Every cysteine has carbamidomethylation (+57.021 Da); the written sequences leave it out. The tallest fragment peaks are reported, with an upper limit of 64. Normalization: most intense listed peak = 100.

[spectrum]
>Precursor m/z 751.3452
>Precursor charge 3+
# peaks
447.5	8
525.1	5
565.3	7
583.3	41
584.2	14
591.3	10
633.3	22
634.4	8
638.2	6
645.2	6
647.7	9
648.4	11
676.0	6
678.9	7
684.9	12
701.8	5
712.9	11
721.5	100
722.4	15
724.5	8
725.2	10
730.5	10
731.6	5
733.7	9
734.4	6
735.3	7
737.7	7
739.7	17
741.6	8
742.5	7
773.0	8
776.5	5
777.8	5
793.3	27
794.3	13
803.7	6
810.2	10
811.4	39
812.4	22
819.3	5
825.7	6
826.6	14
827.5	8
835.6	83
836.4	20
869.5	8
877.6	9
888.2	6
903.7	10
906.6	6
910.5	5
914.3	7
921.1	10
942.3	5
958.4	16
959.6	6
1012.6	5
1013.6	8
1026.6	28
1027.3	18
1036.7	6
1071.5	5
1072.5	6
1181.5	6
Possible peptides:
* LSPEGVDIFLDCLCGEDANK 0.99
PTMs: only the fixed ones
Chemical formula: C95H150N24O35S2
Theoretical neutral mass: 2251.0137 Da
Mass error: +0.0 ppm
Measured neutral mass: 2251.014 Da
Residues the ladder does not order: L1-S2, P3-V6, D11-L13, G15-E16, D17-K20
Assignments: y6 at 633.3, y7 at 793.3, y10 at 1181.5, y10^2 at 591.3, y11^2 at 647.7, y12^2 at 721.5, y13^2 at 777.8, y14^2 at 835.6, y18^2 at 1026.6, b6 at 583.3, b8 at 811.4, b9 at 958.4, b10 at 1071.5, b13^2 at 730.5, b16^2 at 903.7, b6-18 at 565.3, b6 M+1 at 584.2, y6 M+1 at 634.4, y7 M+1 at 794.3, b8 M+1 at 812.4

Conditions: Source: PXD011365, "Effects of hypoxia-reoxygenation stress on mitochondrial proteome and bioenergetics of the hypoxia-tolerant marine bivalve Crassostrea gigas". The sample comes from Magallana gigas. Sample details: material: gill mitochondria; extract: phosphoprotein-enriched mitochondrial proteins. Protease for the digest: trypsin. Fragment m/z values are accurate only to about 0.5.